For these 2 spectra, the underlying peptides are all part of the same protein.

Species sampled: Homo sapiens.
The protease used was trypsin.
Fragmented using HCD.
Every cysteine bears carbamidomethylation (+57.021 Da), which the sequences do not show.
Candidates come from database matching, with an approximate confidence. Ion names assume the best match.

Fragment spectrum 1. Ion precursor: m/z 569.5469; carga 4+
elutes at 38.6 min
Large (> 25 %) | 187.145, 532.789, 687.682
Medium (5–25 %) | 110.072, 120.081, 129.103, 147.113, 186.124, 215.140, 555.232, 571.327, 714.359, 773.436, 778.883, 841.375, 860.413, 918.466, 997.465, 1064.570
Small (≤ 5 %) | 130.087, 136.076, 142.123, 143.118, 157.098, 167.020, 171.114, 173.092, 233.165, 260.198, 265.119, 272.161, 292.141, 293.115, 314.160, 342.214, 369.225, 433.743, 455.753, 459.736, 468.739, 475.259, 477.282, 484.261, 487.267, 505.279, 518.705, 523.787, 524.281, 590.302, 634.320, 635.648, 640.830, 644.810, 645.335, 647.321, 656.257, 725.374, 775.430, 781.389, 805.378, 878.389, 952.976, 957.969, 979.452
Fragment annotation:
147.113  y1
260.198  y2
773.436  y6
455.753  y7²⁺
484.261  y8²⁺
1064.570  y9
532.789  y9²⁺
590.302  y10²⁺
640.830  y11²⁺
714.359  y12²⁺
778.883  y13²⁺
860.413  y14²⁺
952.976  y16²⁺
635.648  y16³⁺
687.682  y18³⁺
725.374  y19³⁺
215.140  b2
272.161  b3
129.103  y1-H2O
130.087  y1-NH3
475.259  y8-H2O²⁺
523.787  y9-H2O²⁺
524.281  y9-NH3²⁺
187.145  a2
143.118  internal IG-CO
157.098  internal GV
171.114  internal IG
186.124  internal GK
265.119  internal YE-CO
292.141  internal PGH
293.115  internal YE
342.214  internal GVGK
110.072  immonium H
120.081  immonium F
136.076  immonium Y
Likeliest peptide: TIGVGKYEFTDPGHPREMLK (0.99)

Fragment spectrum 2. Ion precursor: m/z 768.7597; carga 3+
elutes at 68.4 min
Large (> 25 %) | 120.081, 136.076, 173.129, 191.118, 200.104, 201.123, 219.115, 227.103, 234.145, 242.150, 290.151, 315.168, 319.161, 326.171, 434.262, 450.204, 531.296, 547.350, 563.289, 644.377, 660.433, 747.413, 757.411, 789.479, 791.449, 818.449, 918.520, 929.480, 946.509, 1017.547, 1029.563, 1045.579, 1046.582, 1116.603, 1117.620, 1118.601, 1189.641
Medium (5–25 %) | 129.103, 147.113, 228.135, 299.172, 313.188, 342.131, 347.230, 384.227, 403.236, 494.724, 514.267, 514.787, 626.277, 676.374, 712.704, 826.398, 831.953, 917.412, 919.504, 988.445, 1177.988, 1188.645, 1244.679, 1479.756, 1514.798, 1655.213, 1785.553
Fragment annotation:
147.113  y1
234.145  y2
347.230  y3
434.262  y4
547.350  y5
660.433  y6
789.479  y7
918.520  y8
1046.582  y9
1117.620  y10
1188.645  y11
757.411  y14²⁺
219.115  b2
290.151  b3
403.236  b4
531.296  b5
644.377  b6
791.449  b7
1017.547  b9
1116.603  b10
129.103  y1-H2O
1029.563  y9-NH3
514.787  y9-H2O²⁺
514.267  b5-NH3
191.118  a2
173.129  internal LS-CO
200.104  internal AQ
201.123  internal LS
227.103  internal PE
242.150  internal LQ
313.188  internal ALQ
326.171  internal PEV
120.081  immonium F
Likeliest peptide: AFALQIFPEVAAQEEILSISK (0.99)

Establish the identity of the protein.
Kelch-like protein 29 (KLHL29, Q96CT2).

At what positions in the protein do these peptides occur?
TIGVGKYEFTDPGHPREMLK (298-317), AFALQIFPEVAAQEEILSISK (457-477).

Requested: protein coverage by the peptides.
The sequence coverage is 41 of 875 residues, equal to 5%.